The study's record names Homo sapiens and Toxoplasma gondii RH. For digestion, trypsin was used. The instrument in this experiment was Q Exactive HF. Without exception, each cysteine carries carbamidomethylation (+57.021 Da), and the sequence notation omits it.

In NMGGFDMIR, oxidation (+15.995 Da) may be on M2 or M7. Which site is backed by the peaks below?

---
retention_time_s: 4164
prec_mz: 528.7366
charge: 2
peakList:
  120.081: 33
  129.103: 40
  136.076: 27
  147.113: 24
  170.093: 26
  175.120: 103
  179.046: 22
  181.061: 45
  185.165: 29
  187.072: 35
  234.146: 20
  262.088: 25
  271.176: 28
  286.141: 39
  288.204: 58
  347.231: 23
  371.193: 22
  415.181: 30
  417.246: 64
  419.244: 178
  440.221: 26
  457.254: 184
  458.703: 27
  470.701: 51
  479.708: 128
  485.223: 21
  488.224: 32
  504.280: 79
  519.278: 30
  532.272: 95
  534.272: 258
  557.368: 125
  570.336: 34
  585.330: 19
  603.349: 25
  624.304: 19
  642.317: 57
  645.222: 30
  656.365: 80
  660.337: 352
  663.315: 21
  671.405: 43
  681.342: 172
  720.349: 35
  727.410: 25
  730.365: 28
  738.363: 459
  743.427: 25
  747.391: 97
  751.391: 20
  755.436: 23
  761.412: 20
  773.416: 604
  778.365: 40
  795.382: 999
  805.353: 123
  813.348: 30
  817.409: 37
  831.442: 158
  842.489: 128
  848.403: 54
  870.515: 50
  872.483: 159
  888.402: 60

Take y4 at 534.272, y6 at 738.363 and y7 at 795.382: this evidence fits M2 and not M7. The location is M2: NM[Oxidation]GGFDMIR.

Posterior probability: 99%
Fragment matches: 175.120 (y1 +R), 288.204 (y2 +I), 419.244 (y3 +M), 534.272 (y4 +D), 681.342 (y5 +F), 738.363 (y6 +G), 795.382 (y7 +G), 262.088 (b2 +NM[Oxidation]), 271.176 (y2-NH3), 720.349 (y6-H2O), 778.365 (y7-NH3), 120.081 (F immonium)
Probably co-isolated: LKDVEAVCNPIISK [z=3] - 147.113 (y1), 234.146 (y2), 347.231 (y3), 557.368 (y5), 585.330 (b5), 656.365 (b6), 755.436 (b7), 831.442 (y7)